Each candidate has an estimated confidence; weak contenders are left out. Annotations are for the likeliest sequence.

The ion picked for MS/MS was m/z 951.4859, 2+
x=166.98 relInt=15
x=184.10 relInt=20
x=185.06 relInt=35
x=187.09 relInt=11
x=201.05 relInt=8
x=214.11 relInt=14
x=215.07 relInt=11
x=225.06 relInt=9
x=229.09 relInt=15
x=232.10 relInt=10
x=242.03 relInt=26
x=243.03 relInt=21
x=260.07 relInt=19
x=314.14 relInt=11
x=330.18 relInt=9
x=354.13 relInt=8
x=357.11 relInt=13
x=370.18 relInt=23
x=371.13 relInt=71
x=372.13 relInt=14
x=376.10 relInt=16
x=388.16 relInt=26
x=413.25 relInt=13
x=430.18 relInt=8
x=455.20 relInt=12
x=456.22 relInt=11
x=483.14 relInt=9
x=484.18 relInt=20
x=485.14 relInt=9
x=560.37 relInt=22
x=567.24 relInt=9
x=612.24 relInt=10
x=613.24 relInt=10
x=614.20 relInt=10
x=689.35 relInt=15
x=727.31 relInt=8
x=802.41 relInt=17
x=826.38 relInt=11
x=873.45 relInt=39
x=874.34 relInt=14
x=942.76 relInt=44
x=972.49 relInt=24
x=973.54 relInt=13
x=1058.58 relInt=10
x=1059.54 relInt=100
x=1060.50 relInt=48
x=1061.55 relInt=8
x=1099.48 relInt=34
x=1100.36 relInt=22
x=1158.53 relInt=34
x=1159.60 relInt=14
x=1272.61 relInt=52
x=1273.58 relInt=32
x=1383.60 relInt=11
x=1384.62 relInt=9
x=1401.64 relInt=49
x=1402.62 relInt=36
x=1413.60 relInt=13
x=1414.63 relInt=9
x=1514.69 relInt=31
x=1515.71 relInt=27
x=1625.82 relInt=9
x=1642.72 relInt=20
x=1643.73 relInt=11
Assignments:
185.06,y1 +R(+10.01)
413.25,y3 +LD
560.37,y4 +F
689.35,y5 +E
802.41,y6 +L
873.45,y7 +A
972.49,y8 +V
1059.54,y9 +S
1158.53,y10 +V
1272.61,y11 +N
1401.64,y12 +E
1514.69,y13 +L
1642.72,y14 +Q
260.07,b2 +QM
388.16,b3 +Q
166.98,y1-H2O
1383.60,y12-H2O
1625.82,y14-NH3
242.03,b2-H2O
370.18,b3-H2O
371.13,b3-NH3
483.14,b4-H2O
484.18,b4-NH3
612.24,b5-H2O
613.24,b5-NH3
727.31,b6-NH3
826.38,b7-NH3
232.10,a2
942.76,p-H2O++
372.13,b3-NH3 isotope
874.34,y7 isotope
973.54,y8 isotope
1060.50,y9 isotope
1159.60,y10 isotope
1273.58,y11 isotope
1402.62,y12 isotope
1515.71,y13 isotope
1643.73,y14 isotope
Likeliest peptide: QMQLENVSVALEFLDR(+10.01) - secure, 99%
Modifications: a heavy SILAC label on R16
Elemental formula: C76[13C]6H134N18[15N]4O27S
Calculated mass: 1900.9592 Da
Matched intensity: 75%
Bonds covered: 13 of 15
Neutral mass: 1900.957 Da
Order taken from the database: Q1-M2, L14-D15

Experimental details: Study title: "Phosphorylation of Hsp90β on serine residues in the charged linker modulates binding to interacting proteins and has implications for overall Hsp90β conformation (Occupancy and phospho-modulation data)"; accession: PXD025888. The material is from Homo sapiens. The measurements were made on Orbitrap Fusion. Fragments were measured at unit resolution, so match them within 0.5 m/z.